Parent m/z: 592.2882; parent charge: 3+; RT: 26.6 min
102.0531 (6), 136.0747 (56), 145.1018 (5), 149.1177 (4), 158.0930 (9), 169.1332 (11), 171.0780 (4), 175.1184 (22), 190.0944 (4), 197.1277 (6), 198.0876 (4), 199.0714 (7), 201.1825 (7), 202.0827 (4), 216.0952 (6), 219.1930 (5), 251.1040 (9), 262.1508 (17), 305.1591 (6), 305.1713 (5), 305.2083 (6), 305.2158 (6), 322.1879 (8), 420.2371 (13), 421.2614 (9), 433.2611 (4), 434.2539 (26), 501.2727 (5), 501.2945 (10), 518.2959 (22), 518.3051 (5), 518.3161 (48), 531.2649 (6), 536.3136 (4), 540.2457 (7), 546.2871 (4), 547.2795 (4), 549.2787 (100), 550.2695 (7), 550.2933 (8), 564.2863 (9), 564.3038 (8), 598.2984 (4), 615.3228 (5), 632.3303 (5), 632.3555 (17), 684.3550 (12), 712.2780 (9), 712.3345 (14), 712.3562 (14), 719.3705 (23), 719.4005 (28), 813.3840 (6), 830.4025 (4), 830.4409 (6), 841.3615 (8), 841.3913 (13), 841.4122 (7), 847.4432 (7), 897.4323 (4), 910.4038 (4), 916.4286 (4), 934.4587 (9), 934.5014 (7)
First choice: (itraq8)-EDYESQSNPVFR - 0.99
Theoretical neutral mass: 1773.8476 Da
Error: -2.7 ppm
From protein: Chloride channel CLIC-like protein 1 (CLCC1, A0ABI7ZH99)
Taxon: Felis catus
Neutral mass: 1773.843 Da
Annotated peaks: immonium Y at 136.0747; y1-NH3 at 158.0930; int(PV-CO) at 169.1332; y1 at 175.1184; int(PV) at 197.1277; int(SN) at 202.0827; y2-NH3 at 305.1591; y2 at 322.1879; y3 at 421.2614; b1 at 434.2539; y4-NH3 at 501.2727; y4 at 518.3051; b2-H2O at 531.2649; b2 at 549.2787; y5-NH3 at 615.3228; y5 at 632.3555; a3 at 684.3550; b3 at 712.3562; y6 at 719.3705; y7-NH3 at 830.4025; b4 at 841.3913; y7 at 847.4432; b5-H2O at 910.4038; y8 at 934.4587

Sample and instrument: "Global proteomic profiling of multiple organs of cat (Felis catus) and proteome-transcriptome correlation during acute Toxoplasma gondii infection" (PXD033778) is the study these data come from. This one is from Felis catus. Conditions of this sample: time: 7 days post-infection. Digestion: trypsin. Instrument for these spectra: TripleTOF 5600.